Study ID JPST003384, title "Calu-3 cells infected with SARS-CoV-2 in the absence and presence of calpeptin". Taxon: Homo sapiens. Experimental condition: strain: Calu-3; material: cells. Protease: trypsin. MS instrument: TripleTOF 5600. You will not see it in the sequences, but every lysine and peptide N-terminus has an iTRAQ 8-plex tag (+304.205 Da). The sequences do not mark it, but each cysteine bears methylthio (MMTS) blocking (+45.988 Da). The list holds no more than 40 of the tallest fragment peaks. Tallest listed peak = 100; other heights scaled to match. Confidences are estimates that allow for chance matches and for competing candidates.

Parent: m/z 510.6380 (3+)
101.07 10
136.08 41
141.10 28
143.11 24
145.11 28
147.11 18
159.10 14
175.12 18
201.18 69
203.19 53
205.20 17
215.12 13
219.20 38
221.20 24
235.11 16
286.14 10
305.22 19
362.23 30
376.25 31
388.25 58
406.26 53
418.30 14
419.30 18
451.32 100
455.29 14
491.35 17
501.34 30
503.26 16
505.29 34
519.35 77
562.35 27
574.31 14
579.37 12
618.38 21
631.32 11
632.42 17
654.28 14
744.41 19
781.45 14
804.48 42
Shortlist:
1) TIIGDFQK (confidence 90%)
Mass error: -10.0 ppm; Share of listed intensity explained: 34%; Backbone bonds with an ion: 6 of 7; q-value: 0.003; Protein: Synapse-associated protein 1 (SYAP1, Q96A49); Location: 99-106
What each peak is:
451.32 → y1
519.35 → b2
406.26 → b1
804.48 → b5
501.34 → b2-H2O
562.35 → y2-NH3
491.35 → a2
632.42 → b3
579.37 → y2
286.14 → internal IGD